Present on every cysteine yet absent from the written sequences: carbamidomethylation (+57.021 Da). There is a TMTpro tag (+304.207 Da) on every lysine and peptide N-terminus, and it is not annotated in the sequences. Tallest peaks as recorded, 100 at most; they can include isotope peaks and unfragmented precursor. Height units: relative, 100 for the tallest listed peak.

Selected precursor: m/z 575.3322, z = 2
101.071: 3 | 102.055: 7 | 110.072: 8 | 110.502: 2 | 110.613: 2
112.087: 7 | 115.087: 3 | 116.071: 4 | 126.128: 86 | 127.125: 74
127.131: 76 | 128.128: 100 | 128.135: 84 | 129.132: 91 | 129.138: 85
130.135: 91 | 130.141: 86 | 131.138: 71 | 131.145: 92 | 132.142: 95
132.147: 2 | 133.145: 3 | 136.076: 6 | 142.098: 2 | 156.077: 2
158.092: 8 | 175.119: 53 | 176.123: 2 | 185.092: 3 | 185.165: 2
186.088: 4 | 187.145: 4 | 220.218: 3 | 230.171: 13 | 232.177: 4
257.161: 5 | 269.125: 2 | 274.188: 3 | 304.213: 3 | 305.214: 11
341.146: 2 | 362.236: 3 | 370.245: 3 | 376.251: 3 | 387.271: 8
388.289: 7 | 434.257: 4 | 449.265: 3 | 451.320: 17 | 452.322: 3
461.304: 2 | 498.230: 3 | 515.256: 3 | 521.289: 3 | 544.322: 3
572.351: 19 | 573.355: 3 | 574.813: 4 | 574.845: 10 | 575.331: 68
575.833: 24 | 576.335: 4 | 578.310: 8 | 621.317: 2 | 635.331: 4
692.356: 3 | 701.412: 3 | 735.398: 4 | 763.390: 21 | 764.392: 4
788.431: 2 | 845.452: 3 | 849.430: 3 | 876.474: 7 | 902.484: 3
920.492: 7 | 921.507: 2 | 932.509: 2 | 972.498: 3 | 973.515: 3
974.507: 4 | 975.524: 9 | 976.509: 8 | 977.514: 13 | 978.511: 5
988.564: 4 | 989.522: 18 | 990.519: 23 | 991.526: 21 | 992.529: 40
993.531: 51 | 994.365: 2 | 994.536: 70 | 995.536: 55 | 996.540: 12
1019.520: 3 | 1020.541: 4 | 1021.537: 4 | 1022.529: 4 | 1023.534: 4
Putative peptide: GSEGQLVR
Estimated confidence: confident
Mods: only the fixed ones
Molecular formula: C42[13C]7H85N13[15N]2O16
Monoisotopic mass: 1148.6474 Da
Error: +2.1 ppm
Bonds covered: 7 of 7
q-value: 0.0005
Annotation:
175.12  y1
274.19  y2
387.27  y3
572.35  y5
788.43  y7
362.24  b1
449.27  b2
578.31  b3
635.33  b4
763.39  b5
876.47  b6
158.09  y1-NH3
257.16  y2-NH3
370.25  y3-NH3
735.40  a5
575.33  p²⁺
101.07  Q immonium
102.06  E immonium
112.09  R-NH3 immonium
305.21  whole tag
126.13  reporter
127.13  reporter
127.13  reporter
128.13  reporter
128.14  reporter
129.13  reporter
129.14  reporter
130.14  reporter
130.14  reporter
131.14  reporter
131.15  reporter
132.14  reporter
132.15  reporter
133.15  reporter
176.12  y1 iso1
573.36  y5 iso1
575.83  p²⁺ iso1
576.34  p²⁺ iso2
764.39  b5 iso1

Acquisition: The sample was taken from Arabidopsis thaliana. Sample details: material: seedlings; medium: MS solid medium. Proteins were proteolysed with trypsin. Peptides were fragmented with HCD and the spectra were recorded on Q Exactive HF.